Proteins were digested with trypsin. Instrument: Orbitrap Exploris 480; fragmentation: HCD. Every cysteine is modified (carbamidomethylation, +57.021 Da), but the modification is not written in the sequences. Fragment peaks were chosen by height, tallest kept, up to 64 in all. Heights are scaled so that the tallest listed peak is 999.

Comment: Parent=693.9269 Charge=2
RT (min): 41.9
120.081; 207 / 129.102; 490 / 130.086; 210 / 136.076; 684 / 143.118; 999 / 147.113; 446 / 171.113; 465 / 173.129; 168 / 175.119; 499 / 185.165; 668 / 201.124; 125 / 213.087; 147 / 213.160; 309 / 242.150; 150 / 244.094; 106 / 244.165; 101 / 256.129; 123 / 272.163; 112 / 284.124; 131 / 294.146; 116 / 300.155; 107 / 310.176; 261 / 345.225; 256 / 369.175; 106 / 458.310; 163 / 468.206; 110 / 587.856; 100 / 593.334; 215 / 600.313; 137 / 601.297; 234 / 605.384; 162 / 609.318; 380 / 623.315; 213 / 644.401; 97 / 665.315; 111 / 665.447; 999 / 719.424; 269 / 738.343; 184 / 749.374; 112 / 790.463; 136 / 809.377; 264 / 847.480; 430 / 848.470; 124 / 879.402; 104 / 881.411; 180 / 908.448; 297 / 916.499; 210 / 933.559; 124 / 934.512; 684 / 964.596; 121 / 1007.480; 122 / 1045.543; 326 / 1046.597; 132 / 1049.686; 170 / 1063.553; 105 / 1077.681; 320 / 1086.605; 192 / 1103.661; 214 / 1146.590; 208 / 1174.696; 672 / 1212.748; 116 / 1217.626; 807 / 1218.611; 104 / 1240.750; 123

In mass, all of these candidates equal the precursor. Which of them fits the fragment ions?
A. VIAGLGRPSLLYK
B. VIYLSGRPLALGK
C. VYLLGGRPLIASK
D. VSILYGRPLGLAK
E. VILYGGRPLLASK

Choice A (VIAGLGRPSLLYK). In terms of matched b and y ions, the counts are 11 for A, 6 for B, 3 for C, 3 for D and 6 for E.

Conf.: firm, 99%
Identified fragments: 136.08 Imm-Y; 1174.70 y11; 185.17 a2; 129.10 y1-H2O; 147.11 y1; 1077.68 b11; 213.16 b2; 310.18 y2; 1103.66 y10; 130.09 y1-NH3; 1049.69 a11; 242.15 IAG internal; 933.56 y8; 1240.75 b12; 964.60 b10; 1212.75 a12; 587.86 y11(2+); 644.40 y12(2+)